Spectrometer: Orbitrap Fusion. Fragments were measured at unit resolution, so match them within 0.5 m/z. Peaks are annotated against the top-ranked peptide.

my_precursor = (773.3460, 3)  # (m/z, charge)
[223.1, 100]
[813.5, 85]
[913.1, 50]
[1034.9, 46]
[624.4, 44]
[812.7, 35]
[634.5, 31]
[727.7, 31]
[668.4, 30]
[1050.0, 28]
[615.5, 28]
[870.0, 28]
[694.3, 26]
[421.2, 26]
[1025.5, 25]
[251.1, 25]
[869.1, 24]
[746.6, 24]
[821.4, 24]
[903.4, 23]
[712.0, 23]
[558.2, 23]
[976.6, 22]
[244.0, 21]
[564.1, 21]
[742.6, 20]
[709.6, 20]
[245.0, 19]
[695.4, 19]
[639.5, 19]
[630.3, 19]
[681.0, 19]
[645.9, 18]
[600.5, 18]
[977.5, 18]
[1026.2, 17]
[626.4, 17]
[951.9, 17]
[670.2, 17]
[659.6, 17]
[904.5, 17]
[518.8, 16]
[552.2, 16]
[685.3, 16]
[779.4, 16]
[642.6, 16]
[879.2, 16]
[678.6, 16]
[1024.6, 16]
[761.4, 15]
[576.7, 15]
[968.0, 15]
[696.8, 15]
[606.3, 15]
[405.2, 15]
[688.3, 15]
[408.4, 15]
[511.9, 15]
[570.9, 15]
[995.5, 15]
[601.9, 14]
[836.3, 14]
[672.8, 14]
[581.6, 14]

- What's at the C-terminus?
  Lysine, symbol K.

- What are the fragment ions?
  421.2 y3, 558.2 y4, 1024.6 y8, 668.4 y11^2, 712.0 y12^2, 913.1 y16^2, 1034.9 y18^2, 251.1 b2, 223.1 a2, 694.3 b6 or y5, 812.7 b15^2 or y14^2

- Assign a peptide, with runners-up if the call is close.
  1. SYDQSLSDSSSHSQDK(+8)HHEK(+8) (confidence 0.99)